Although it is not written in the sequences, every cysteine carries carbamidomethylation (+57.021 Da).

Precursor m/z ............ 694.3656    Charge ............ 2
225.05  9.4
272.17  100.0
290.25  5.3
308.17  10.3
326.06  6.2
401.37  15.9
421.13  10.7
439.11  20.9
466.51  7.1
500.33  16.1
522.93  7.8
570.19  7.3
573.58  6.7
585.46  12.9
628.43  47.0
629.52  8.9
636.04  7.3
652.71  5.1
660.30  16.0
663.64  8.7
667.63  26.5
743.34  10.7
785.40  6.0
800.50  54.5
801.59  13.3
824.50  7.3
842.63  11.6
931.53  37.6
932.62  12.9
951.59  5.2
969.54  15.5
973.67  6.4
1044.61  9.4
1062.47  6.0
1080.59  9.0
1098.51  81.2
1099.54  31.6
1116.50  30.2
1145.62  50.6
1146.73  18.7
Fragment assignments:
ion	m/z
y2	272.17
b10-H2O	1098.51
y7	800.50
y10	1145.62
y5	628.43
y8	931.53
b10-H2O 13C	1099.54
b10	1116.50
y10 13C	1146.73
y4	500.33
y3	401.37
b9-H2O	969.54
y7 13C	801.59
y8 13C	932.62
y6 or b7-NH3	743.34
b2-H2O	225.05
y9	1044.61
y5 13C	629.52
y9²⁺	522.93
b5-H2O	570.19
y8²⁺	466.51
y10²⁺	573.58
Peptide call: (ac)-VTTLMGDKVEPR (fairly confident, 85%); another sequence or form (doubtful, 15%)
Modifications: acetylation on the N-terminus | Chemical formula: C59H102N16O20S | Monoisotopic mass: 1386.7177 Da | Bond coverage: 8 of 11 | From protein: DNA topoisomerase 4 subunit B (parE, Q59192)

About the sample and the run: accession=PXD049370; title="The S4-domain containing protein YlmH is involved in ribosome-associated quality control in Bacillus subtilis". Sample organism: Bacillus subtilis subsp. subtilis str. 168. Recorded for this sample: strain: 168; material: cells; medium: LB; extract: anti-FLAG affinity pull-down, in-gel tryptic digest. Digestion of the proteins employed trypsin. Acquisition was done on Q Exactive Plus. MS2 resolution: low (0.5 m/z tolerance).